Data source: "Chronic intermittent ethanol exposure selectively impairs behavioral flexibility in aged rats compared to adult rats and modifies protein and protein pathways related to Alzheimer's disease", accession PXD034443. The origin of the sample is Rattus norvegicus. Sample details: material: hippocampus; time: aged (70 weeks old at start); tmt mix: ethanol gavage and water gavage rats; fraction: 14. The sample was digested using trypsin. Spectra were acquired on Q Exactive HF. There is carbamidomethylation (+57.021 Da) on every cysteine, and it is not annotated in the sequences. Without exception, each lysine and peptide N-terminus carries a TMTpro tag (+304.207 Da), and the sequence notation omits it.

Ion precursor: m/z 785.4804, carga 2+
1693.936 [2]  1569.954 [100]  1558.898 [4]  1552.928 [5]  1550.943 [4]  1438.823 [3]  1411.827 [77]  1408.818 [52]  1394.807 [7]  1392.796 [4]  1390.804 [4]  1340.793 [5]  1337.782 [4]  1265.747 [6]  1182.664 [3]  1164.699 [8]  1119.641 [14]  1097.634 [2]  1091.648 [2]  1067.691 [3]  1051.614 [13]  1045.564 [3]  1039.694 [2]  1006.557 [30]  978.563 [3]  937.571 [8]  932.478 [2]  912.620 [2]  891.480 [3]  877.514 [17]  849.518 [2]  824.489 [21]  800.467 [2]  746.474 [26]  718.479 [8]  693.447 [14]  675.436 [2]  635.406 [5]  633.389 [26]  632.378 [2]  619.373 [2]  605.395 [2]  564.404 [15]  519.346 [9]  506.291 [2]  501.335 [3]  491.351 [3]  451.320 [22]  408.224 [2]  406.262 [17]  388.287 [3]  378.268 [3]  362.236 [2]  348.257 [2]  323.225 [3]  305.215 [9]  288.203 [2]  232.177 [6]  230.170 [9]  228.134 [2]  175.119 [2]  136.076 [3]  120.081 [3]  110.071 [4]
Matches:
* TINIMELK - 99%
Mods: only the fixed ones
Molecular formula: C58[13C]14H126N12[15N]4O19S
Error: +0.4 ppm
Share of listed intensity explained: 60%
Bonds covered: 7 of 7
Protein match: Glutamate receptor 2 (Gria2, P19491)
Residues: 372-379
Neutral mass: 1568.946 Da
Peak annotations: internal IN (228.134), cleaved tag (305.215), a1 (378.268), b1 (406.262), y1 (451.320), a2 (491.351), b2-H2O (501.335), b2 (519.346), y2 (564.404), a3 (605.395), b3 (633.389), y3-H2O (675.436), y3 (693.447), a4 (718.479), b4 (746.474), y4 (824.489), a5 (849.518), b5 (877.514), y5 (937.571), a6 (978.563), b6 (1006.557), y6 (1051.614), a7 (1091.648), b7 (1119.641), y7 (1164.699), parent (1569.954)